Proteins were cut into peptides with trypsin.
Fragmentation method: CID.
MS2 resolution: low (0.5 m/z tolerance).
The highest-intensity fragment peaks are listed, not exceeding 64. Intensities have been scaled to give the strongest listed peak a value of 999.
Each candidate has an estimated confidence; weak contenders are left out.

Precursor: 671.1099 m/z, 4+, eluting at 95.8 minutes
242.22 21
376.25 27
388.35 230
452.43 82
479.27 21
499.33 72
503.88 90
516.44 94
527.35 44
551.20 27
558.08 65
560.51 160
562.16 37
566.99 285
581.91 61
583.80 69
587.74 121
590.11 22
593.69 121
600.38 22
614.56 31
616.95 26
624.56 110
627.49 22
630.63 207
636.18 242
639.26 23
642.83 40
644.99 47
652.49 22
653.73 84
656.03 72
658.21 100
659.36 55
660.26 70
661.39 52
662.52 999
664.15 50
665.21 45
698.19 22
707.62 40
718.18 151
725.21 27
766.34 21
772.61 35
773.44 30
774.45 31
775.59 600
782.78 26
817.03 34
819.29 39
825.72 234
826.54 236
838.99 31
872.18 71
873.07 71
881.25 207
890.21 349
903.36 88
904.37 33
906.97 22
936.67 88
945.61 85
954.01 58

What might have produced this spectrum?
(tmt)-GLVYIQQTDDSLIHFC(cam)WK(tmt) [99%]

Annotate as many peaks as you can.
376.25 = y1, 388.35 = b5²⁺, 452.43 = b6²⁺, 499.33 = b3, 503.88 = y5²⁺, 516.44 = b7²⁺, 560.51 = y6²⁺, 566.99 = b8²⁺, 593.69 = y12³⁺, 624.56 = b9²⁺, 662.52 = b4, 718.18 = y9²⁺, 775.59 = y10²⁺ or b5, 890.21 = y12²⁺, 903.36 = b6, 904.37 = b6 M+1, 906.97 = b14²⁺, 954.01 = y13²⁺

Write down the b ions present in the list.
b3, b4, b5, b6, b7, b8, b9 and b14.